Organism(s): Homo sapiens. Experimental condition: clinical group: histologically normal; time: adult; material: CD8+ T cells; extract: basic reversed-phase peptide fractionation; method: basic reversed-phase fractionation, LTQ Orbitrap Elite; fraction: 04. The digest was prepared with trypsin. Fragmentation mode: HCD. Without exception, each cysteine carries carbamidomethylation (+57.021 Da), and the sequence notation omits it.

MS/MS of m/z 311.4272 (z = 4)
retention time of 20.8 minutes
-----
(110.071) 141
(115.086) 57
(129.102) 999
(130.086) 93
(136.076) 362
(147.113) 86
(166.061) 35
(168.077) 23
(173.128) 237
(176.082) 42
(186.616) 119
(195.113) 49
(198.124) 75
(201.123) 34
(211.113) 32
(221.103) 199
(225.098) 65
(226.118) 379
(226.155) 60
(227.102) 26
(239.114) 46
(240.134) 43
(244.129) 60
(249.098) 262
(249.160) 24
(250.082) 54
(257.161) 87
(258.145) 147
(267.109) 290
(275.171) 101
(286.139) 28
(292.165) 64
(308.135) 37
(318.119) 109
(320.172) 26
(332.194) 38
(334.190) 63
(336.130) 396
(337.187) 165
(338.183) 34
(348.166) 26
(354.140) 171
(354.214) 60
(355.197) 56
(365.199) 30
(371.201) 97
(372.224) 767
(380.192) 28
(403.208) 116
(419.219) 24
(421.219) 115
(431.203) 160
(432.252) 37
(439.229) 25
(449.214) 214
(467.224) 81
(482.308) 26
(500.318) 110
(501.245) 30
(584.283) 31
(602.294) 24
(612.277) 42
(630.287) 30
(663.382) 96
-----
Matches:
1. LEHSLYKPQK (near certain, 99%)
Chemical formula: C57H91N15O16 | Backbone bonds with an ion: 8 of 9 | Protein match: BRCA1-A complex subunit Abraxas 1 (ABRAXAS1, Q6UWZ7) | Location: 149-158 | Organism: Homo sapiens | Neutral mass: 1241.680 Da | Residues the ladder does not order: L1-E2
Labelled peaks:
-----
(110.071) 141 <immonium H>
(115.086) 57 <unknown>
(129.102) 999 <y1-H2O>
(130.086) 93 <y1-NH3>
(136.076) 362 <immonium Y>
(147.113) 86 <y1>
(166.061) 35 <unknown>
(168.077) 23 <unknown>
(173.128) 237 <unknown>
(176.082) 42 <unknown>
(186.616) 119 <y3++>
(195.113) 49 <unknown>
(198.124) 75 <unknown>
(201.123) 34 <unknown>
(211.113) 32 <unknown>
(221.103) 199 <unknown>
(225.098) 65 <unknown>
(226.118) 379 <unknown>
(226.155) 60 <unknown>
(227.102) 26 <unknown>
(239.114) 46 <unknown>
(240.134) 43 <unknown>
(244.129) 60 <unknown>
(249.098) 262 <unknown>
(249.160) 24 <unknown>
(250.082) 54 <unknown>
(257.161) 87 <y2-H2O>
(258.145) 147 <y2-NH3>
(267.109) 290 <unknown>
(275.171) 101 <y2>
(286.139) 28 <unknown>
(292.165) 64 <unknown>
(308.135) 37 <unknown>
(318.119) 109 <unknown>
(320.172) 26 <int. HSL-H2O>
(332.194) 38 <y5++>
(334.190) 63 <y8+++>
(336.130) 396 <int. EHS-H2O>
(337.187) 165 <unknown>
(338.183) 34 <int. HSL>
(348.166) 26 <unknown>
(354.140) 171 <int. EHS>
(354.214) 60 <y3-H2O>
(355.197) 56 <y3-NH3>
(365.199) 30 <unknown>
(371.201) 97 <unknown>
(372.224) 767 <y3>
(380.192) 28 <b3>
(403.208) 116 <unknown>
(419.219) 24 <unknown>
(421.219) 115 <unknown>
(431.203) 160 <unknown>
(432.252) 37 <y7++>
(439.229) 25 <a4>
(449.214) 214 <b4-H2O>
(467.224) 81 <b4>
(482.308) 26 <y4-H2O>
(500.318) 110 <y4>
(501.245) 30 <int. HSLY>
(584.283) 31 <unknown>
(602.294) 24 <unknown>
(612.277) 42 <unknown>
(630.287) 30 <unknown>
(663.382) 96 <y5>
-----